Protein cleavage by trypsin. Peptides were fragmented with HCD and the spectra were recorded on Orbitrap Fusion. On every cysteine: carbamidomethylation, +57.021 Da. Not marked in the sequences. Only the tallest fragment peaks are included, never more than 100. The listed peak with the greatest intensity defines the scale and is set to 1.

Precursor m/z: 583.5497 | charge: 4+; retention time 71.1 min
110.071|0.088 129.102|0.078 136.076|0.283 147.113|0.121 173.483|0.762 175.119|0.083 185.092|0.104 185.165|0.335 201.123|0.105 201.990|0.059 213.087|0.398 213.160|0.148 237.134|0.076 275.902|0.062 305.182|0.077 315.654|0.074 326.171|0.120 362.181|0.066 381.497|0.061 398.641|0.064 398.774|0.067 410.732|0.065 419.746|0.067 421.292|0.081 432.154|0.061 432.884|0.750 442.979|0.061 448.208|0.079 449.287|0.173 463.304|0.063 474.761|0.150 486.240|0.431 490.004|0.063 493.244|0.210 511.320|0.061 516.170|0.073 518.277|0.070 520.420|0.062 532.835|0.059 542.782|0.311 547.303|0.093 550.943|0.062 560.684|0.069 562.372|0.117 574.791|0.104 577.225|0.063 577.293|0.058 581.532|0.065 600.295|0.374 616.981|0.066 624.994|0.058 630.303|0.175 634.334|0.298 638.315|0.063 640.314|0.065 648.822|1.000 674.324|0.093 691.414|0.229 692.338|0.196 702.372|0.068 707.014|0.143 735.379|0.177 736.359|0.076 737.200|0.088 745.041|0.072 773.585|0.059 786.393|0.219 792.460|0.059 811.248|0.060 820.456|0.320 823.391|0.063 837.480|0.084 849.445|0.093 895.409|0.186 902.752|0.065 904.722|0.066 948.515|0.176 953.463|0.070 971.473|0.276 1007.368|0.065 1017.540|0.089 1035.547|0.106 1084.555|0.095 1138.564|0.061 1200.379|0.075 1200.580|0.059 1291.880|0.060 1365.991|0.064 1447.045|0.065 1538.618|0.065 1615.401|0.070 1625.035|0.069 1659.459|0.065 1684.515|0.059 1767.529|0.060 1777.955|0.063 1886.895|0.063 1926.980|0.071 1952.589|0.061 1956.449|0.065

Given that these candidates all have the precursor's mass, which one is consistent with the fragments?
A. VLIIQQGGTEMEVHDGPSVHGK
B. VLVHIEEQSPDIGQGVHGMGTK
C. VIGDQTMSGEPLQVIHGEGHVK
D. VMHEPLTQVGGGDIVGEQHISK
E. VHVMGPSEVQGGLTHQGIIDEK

B, peptide VLVHIEEQSPDIGQGVHGMGTK.

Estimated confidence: secure, 99%
Annotation:
648.822	y13++
432.884	y13+++
486.240	y10++
213.087	PD internal
600.295	y12++
185.165	a2
820.456	b7
542.782	y11++
971.473	y10
691.414	b6
786.393	y8
493.244	y5
692.338	y14++
948.515	b8
630.303	y6
449.287	b4
474.761	b8++
213.160	b2
707.014	y20+++
147.113	y1
326.171	PDI internal
562.372	b5
1035.547	b9
185.092	SP internal
1084.555	y11
1017.540	b9-H2O
110.071	immonium H
421.292	a4
129.102	y1-H2O
305.182	y3
237.134	VH internal
315.654	y6++
518.277	b9++
953.463	y10-H2O
410.732	b7++
640.314	y13-NH3++
463.304	LVHI internal
792.460	a7